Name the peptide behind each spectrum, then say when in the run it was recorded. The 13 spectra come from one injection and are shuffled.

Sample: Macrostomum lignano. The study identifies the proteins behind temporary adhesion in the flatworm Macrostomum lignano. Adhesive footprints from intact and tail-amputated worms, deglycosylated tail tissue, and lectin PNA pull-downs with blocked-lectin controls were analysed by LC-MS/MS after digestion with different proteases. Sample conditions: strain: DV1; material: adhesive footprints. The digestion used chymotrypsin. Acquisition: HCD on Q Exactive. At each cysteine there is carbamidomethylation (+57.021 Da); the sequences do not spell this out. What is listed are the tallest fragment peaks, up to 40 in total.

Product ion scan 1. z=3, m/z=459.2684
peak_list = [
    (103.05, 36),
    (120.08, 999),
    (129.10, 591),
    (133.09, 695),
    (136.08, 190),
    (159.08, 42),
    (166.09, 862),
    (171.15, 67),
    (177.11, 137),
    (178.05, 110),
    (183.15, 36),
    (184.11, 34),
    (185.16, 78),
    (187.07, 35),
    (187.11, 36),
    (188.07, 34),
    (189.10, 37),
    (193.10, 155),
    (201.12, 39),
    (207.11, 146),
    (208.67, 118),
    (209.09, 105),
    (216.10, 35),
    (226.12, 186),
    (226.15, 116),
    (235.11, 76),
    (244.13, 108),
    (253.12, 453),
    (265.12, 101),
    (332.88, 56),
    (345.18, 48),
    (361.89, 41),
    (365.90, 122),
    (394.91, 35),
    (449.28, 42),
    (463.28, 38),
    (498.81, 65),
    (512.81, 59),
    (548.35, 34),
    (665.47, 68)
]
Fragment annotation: 120.08 [imm. F], 166.09 [y1], 187.11 [VS internal], 216.10 [TN internal], 226.12 [b2-18], 226.15 [PK internal], 235.11 [y2-18], 244.13 [b2], 253.12 [y2], 345.18 [b3], 463.28 [b8^2], 512.81 [b9^2], 665.47 [PKKIVV internal]
First choice: DKTNPKKIVVSF (98%)
RT: 28.3 min

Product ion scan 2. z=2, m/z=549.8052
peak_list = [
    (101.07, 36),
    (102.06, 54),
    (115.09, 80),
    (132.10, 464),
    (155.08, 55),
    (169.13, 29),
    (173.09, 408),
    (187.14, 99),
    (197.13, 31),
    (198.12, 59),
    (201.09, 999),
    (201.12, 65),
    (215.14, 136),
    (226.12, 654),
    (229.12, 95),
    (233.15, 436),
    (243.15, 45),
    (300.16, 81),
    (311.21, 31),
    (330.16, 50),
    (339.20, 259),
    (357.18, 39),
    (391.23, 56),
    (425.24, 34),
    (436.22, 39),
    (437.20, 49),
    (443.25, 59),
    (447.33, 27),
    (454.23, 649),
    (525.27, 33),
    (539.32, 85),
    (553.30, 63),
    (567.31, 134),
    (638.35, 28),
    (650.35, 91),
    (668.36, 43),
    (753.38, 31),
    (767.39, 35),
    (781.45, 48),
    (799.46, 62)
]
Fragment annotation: 101.07 [imm. Q], 102.06 [imm. E], 132.10 [y1], 169.13 [VP-28 internal], 173.09 [a2], 197.13 [VP internal], 198.12 [PQ-28 internal], 201.09 [b2], 201.12 [EV-28 internal], 215.14 [y2-18], 226.12 [PQ internal], 229.12 [EV internal], 233.15 [y2], 300.16 [b3], 330.16 [DLT internal], 339.20 [PQL internal], 357.18 [QLD internal], 443.25 [y4-18], 454.23 [EVPQ internal], 525.27 [b5], 567.31 [PQLDL internal], 638.35 [b6], 668.36 [PQLDLT internal], 753.38 [b7], 781.45 [y7-18], 799.46 [y7]
First choice: AEVPQLDLTL (99%)
RT: 43.5 min

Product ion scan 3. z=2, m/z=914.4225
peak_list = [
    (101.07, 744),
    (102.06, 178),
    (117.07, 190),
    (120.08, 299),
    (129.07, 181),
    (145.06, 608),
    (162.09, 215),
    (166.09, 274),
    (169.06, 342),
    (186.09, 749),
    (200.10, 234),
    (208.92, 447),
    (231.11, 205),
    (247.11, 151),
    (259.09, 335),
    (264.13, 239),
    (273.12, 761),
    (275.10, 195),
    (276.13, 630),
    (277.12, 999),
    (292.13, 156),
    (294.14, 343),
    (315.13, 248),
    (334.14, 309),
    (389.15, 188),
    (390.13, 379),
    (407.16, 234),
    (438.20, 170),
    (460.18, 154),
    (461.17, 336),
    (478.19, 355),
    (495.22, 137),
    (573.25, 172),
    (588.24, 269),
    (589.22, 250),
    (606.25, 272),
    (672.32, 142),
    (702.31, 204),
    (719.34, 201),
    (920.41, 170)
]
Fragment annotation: 101.07 [a1], 102.06 [imm. E], 117.07 [GS-28 internal], 120.08 [imm. F], 145.06 [GS internal], 166.09 [y1], 186.09 [GQ internal], 200.10 [AQ internal], 259.09 [EE internal], 264.13 [a2], 273.12 [SGQ internal], 275.10 [b2-17], 276.13 [y2-18], 277.12 [y2-17], 292.13 [b2], 294.14 [y2], 315.13 [DAQ internal], 334.14 [y3-17], 389.15 [b3-18], 390.13 [b3-17], 407.16 [b3], 438.20 [y4], 460.18 [b4-18], 461.17 [b4-17], 478.19 [b4], 588.24 [b5-18], 589.22 [b5-17], 606.25 [b5], 702.31 [b6-17], 719.34 [b6], 920.41 [b9]
First choice: QYDAQIGSGIEEVSGQF (99%)
RT: 40.1 min

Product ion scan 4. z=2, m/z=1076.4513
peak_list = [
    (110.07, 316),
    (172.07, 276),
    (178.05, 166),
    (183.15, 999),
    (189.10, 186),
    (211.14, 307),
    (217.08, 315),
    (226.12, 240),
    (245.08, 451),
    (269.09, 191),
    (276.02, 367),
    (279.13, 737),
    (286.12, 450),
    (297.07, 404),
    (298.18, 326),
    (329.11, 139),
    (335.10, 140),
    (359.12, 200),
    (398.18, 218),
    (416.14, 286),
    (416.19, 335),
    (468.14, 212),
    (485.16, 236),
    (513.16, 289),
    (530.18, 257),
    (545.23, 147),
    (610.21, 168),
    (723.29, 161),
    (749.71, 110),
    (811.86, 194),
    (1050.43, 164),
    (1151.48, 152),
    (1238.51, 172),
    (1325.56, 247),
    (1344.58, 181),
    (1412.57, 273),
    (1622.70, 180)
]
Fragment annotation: 110.07 [imm. H], 172.07 [NG internal], 183.15 [PI-28 internal], 211.14 [PI internal], 217.08 [a2], 245.08 [b2], 279.13 [y2], 286.12 [NGN internal], 298.18 [PIS internal], 359.12 [b3], 398.18 [y3-18], 416.14 [b4], 416.19 [y3], 513.16 [b5-17], 530.18 [b5], 545.23 [y4], 610.21 [b6-17], 723.29 [b7-17], 811.86 [y15^2], 1050.43 [y9], 1151.48 [y10], 1238.51 [y11], 1325.56 [y12], 1412.57 [y13], 1622.70 [y15]
First choice: DENGNPISSSTSTSTEEHPY (99%)
RT: 27.5 min

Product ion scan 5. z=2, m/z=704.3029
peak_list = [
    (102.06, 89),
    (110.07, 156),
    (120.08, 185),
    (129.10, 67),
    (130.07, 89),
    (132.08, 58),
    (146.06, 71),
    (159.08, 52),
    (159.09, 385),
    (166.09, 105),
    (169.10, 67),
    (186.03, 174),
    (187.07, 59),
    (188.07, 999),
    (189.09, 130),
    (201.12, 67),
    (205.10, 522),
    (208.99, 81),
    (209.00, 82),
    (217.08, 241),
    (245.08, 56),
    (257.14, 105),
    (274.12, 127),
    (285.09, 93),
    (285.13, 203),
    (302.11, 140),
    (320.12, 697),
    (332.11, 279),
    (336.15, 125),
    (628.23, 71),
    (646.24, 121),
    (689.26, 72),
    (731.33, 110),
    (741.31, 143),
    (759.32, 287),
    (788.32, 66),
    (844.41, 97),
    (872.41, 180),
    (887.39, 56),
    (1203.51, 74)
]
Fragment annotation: 102.06 [imm. E], 110.07 [imm. H], 120.08 [imm. F], 159.09 [imm. W], 189.09 [SE-28 internal], 201.12 [SL internal], 205.10 [y1], 217.08 [SE internal], 245.08 [ED internal], 257.14 [a2], 285.13 [b2], 302.11 [y2-18], 320.12 [y2], 332.11 [SED internal], 628.23 [b6-18], 646.24 [b6], 731.33 [a7], 741.31 [b7-18], 759.32 [b7], 844.41 [a8], 872.41 [b8], 1203.51 [b11]
First choice: HFCGGSLISEDW (99%)
RT: 38.2 min

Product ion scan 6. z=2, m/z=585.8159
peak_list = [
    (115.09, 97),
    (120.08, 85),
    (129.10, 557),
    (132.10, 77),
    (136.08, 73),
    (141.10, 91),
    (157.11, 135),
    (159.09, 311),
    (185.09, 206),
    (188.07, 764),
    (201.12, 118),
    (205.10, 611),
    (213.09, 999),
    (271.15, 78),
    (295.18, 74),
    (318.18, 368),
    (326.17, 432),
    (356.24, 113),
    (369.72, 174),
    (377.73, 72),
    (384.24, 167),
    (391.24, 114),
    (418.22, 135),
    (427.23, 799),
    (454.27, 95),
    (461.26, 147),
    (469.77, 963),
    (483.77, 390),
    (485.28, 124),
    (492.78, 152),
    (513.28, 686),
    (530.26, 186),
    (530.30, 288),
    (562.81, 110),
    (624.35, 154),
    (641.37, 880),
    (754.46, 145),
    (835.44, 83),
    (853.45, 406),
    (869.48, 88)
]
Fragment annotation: 159.09 [imm. W], 185.09 [PD-28 internal], 205.10 [y1], 213.09 [PD internal], 271.15 [b2], 318.18 [y2], 326.17 [PDL internal], 356.24 [a3], 369.72 [b6^2], 384.24 [b3], 418.22 [b7-18^2], 427.23 [b7^2], 454.27 [KPDL internal], 483.77 [b8^2], 485.28 [a4], 513.28 [b4], 530.26 [y4], 624.35 [b5-17], 641.37 [b5], 835.44 [b7-18], 853.45 [b7]
First choice: RNIEKPDLW (99%)
RT: 30.0 min

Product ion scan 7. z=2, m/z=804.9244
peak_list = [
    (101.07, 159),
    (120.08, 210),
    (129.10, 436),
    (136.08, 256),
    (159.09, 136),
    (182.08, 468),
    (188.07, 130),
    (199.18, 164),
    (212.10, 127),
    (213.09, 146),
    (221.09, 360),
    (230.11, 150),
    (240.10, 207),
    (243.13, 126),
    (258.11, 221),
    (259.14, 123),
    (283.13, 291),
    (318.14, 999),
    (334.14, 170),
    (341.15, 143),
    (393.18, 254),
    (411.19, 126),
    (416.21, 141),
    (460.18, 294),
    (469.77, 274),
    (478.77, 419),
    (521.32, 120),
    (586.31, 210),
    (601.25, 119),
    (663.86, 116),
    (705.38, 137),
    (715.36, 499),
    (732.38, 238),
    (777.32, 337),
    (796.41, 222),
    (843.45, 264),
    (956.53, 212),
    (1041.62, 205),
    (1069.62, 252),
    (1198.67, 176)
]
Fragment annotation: 101.07 [imm. Q], 136.08 [imm. Y], 182.08 [y1], 212.10 [QT-18 internal], 230.11 [QT internal], 240.10 [EQ-18 internal], 243.13 [LE internal], 258.11 [EQ internal], 283.13 [y2], 393.18 [y3-18], 411.19 [y3], 416.21 [b3], 469.77 [b8-18^2], 478.77 [b8^2], 586.31 [b5], 663.86 [b11^2], 705.38 [b12-18^2], 715.36 [b6], 796.41 [precursor-17^2], 843.45 [b7], 956.53 [b8], 1041.62 [a9], 1069.62 [b9], 1198.67 [b10]
First choice: RMQGLEKLIEQTY (99%)
RT: 37.4 min

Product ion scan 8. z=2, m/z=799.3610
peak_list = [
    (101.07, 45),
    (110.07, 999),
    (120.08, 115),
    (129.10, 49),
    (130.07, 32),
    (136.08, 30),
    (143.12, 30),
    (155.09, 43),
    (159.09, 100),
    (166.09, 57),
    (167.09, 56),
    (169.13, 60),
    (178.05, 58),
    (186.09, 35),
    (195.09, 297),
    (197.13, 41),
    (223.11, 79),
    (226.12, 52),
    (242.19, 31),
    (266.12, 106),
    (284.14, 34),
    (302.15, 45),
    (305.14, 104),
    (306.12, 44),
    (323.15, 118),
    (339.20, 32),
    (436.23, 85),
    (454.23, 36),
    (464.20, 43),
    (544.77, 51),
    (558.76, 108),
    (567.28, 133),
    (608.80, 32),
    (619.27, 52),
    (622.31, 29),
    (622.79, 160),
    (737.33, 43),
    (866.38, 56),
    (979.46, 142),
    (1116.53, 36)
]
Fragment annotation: 101.07 [imm. Q], 110.07 [imm. H], 120.08 [imm. F], 159.09 [imm. W], 166.09 [y1], 167.09 [a2], 186.09 [GQ internal], 195.09 [b2], 223.11 [y2], 266.12 [HQ internal], 305.14 [b3-18], 306.12 [b3-17], 323.15 [b3], 436.23 [b4], 464.20 [y4-18], 558.76 [b9^2], 619.27 [y5], 622.31 [b5], 622.79 [b10^2], 737.33 [b6], 866.38 [b7], 979.46 [b8], 1116.53 [b9]
First choice: HGQLWDELHQMGF (99%)
RT: 43.5 min

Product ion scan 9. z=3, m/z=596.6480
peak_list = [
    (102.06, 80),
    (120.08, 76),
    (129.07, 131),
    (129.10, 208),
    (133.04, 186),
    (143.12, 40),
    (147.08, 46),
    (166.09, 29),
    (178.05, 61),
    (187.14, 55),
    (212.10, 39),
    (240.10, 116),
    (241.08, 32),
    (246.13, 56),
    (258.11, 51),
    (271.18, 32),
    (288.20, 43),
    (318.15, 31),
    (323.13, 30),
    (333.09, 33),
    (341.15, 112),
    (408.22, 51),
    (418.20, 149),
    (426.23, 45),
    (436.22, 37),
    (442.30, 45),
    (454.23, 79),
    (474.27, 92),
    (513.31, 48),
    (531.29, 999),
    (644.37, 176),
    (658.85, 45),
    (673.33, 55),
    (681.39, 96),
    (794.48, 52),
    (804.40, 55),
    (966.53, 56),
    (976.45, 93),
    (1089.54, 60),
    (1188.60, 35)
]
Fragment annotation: 102.06 [a1], 133.04 [imm. C(cam)], 240.10 [b2-18], 241.08 [b2-17], 258.11 [b2], 271.18 [y2-17], 288.20 [y2], 333.09 [GDC internal], 341.15 [b3-18], 442.30 [TIKV internal], 454.23 [b4-18], 474.27 [y4], 531.29 [y5], 644.37 [y6], 658.85 [y12^2], 681.39 [b6-18], 794.48 [b7-18], 804.40 [y7], 966.53 [b9-18], 976.45 [y9], 1089.54 [y10], 1188.60 [y11]
First choice: EQTIKVIGDCIGGERL (99%)
RT: 34.5 min

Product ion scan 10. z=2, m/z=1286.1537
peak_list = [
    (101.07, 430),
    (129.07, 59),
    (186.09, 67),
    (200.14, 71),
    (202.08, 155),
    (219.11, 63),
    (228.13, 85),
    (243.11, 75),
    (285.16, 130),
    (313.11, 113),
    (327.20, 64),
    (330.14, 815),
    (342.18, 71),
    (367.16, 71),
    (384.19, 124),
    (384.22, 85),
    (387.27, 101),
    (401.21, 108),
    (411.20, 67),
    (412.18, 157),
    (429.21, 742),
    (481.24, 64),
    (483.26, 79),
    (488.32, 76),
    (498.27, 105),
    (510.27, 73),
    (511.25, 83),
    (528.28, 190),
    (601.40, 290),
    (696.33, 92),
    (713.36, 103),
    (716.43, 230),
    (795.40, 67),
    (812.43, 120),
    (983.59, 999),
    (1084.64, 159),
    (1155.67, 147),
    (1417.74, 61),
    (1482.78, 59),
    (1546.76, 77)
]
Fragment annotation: 101.07 [imm. Q], 186.09 [GQ internal], 200.14 [QV-28 internal], 202.08 [b2], 228.13 [QV internal], 243.11 [NQ internal], 285.16 [VGQ internal], 313.11 [b3-17], 327.20 [QVV internal], 330.14 [b3], 342.18 [NQV internal], 384.22 [QVVG internal], 387.27 [y3], 401.21 [a4], 411.20 [b4-18], 412.18 [b4-17], 429.21 [b4], 488.32 [y4], 510.27 [b5-18], 511.25 [b5-17], 528.28 [b5], 601.40 [y5], 696.33 [b7-17], 713.36 [b7], 716.43 [y6], 795.40 [b8-17], 812.43 [b8], 983.59 [y9], 1084.64 [y10], 1155.67 [y11], 1417.74 [y13], 1482.78 [y14-64], 1546.76 [y14]
First choice: SNQVVGQVNVEM(ox)DATPGIDLTRVL (99%)
RT: 42.5 min

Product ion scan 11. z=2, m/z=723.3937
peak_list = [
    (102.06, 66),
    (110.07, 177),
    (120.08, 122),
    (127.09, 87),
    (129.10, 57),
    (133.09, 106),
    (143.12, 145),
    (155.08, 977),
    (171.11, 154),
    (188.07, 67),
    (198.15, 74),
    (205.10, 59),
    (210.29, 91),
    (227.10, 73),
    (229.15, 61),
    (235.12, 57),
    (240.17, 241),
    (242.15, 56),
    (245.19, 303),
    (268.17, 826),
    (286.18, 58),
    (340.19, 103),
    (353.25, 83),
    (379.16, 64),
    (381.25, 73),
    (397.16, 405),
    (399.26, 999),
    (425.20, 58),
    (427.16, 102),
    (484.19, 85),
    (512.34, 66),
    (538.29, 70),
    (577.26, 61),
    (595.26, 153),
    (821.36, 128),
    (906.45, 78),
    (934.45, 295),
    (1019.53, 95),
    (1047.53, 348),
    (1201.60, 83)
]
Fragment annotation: 102.06 [imm. E], 110.07 [imm. H], 127.09 [PG-28 internal], 143.12 [GL-28 internal], 155.08 [PG internal], 171.11 [GL internal], 227.10 [PE internal], 235.12 [HP internal], 245.19 [y2], 268.17 [LPG internal], 340.19 [PEI internal], 379.16 [b3-18], 381.25 [y4-18], 397.16 [b3], 399.26 [y4], 425.20 [PTPE internal], 512.34 [y5], 538.29 [PTPEI internal], 577.26 [b5-18], 595.26 [b5], 821.36 [b7], 906.45 [a8], 934.45 [b8], 1019.53 [a9], 1047.53 [b9], 1201.60 [b11]
First choice: MQHPTPEILPGLL (99%)
RT: 42.3 min

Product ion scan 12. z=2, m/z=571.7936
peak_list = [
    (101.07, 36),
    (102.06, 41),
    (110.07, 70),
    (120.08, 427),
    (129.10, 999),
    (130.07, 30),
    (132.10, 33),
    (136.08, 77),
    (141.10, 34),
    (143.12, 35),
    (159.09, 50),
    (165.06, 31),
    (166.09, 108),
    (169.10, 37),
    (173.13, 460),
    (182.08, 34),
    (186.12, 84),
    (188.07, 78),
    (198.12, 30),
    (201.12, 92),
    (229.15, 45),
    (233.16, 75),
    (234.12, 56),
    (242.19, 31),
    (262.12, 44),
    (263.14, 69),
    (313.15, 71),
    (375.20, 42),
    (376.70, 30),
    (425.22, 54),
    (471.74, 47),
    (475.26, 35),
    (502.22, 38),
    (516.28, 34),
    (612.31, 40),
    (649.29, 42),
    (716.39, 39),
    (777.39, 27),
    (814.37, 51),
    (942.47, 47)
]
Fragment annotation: 120.08 [imm. F], 166.09 [y1], 173.13 [a2], 201.12 [b2], 313.15 [y2], 471.74 [y8^2], 612.31 [y5], 716.39 [b7], 814.37 [y7], 942.47 [y8]
First choice: SLKSDGKNFF (99%)
RT: 28.7 min

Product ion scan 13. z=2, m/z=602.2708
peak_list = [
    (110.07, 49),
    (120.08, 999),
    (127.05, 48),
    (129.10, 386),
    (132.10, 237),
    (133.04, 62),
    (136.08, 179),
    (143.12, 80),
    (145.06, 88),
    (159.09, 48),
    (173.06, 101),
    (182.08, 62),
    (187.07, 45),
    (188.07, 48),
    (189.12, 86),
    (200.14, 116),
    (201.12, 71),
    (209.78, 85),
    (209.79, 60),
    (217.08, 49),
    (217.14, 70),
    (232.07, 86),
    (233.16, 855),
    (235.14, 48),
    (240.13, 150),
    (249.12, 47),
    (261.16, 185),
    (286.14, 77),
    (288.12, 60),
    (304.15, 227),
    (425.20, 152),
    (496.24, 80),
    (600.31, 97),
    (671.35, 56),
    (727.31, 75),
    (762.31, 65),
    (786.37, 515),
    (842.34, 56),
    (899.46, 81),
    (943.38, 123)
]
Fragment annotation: 120.08 [imm. F], 133.04 [imm. C(cam)], 136.08 [imm. Y], 182.08 [y1], 187.07 [DA internal], 200.14 [AK internal], 217.08 [TD internal], 232.07 [AC internal], 233.16 [a2], 249.12 [FT internal], 261.16 [b2], 288.12 [TDA internal], 425.20 [y3], 496.24 [y4], 727.31 [y6], 842.34 [y7], 943.38 [y8]
First choice: LFTDACAKDY (99%)
RT: 29.5 min